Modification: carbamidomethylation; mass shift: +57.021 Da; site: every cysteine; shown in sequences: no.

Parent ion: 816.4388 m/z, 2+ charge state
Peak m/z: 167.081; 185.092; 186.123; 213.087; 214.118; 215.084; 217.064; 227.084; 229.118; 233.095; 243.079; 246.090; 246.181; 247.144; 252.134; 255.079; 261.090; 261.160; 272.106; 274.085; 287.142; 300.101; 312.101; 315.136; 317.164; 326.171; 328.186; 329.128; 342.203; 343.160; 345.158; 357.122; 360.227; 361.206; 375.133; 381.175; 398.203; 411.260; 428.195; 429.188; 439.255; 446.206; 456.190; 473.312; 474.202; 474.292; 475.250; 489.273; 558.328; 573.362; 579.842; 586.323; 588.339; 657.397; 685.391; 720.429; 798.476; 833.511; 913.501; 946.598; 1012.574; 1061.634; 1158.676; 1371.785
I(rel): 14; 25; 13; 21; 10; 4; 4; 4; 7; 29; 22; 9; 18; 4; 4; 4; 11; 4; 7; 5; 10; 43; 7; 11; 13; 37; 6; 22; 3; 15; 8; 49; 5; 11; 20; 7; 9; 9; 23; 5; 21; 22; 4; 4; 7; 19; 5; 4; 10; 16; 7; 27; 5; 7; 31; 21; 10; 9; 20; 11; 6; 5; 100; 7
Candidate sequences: {"EMGGVPDLLFVIDVK": 0.99}
Modified residues: none; Calculated monoisotopic mass: 1630.8640 Da; From protein: Small ribosomal subunit protein uS2 (rpsB, Q5LRZ4); Position in protein: 154-168; Taxon: Ruegeria pomeroyi; Precursor neutral mass: 1630.863 Da; Residues the ladder does not order: E1-M2, P6-D7, V14-K15
Fragment assignments:
246.181: y2
361.206: y3
474.292: y4
573.362: y5
720.429: y6
833.511: y7
946.598: y8
1158.676: y10
579.842: y10++
1371.785: y13
261.090: b2
375.133: b4
474.202: b5
243.079: b2-H2O
300.101: b3-H2O
357.122: b4-H2O
456.190: b5-H2O
233.095: a2
446.206: a5
185.092: int(PD-CO)
213.087: int(PD)
214.118: int(GGV)
229.118: int(DL)
246.090: int(MGG)
247.144: int(FV)
261.160: int(LF)
326.171: int(PDL)
328.186: int(VID)
342.203: int(DLL)
345.158: int(MGGV)
360.227: int(LFV)
439.255: int(PDLL)
473.312: int(LLFV)
489.273: int(DLLF)
586.323: int(PDLLF)
685.391: int(PDLLFV)

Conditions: Species in the dataset: Alteromonas macleodii and Ruegeria pomeroyi DSS-3. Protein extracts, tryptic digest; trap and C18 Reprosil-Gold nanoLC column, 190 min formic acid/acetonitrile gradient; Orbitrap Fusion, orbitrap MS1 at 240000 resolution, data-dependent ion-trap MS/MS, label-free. Recorded for this sample: strain: DSS-3; material: cells; medium: acetate. The sample was digested using trypsin. Instrument: Orbitrap Fusion.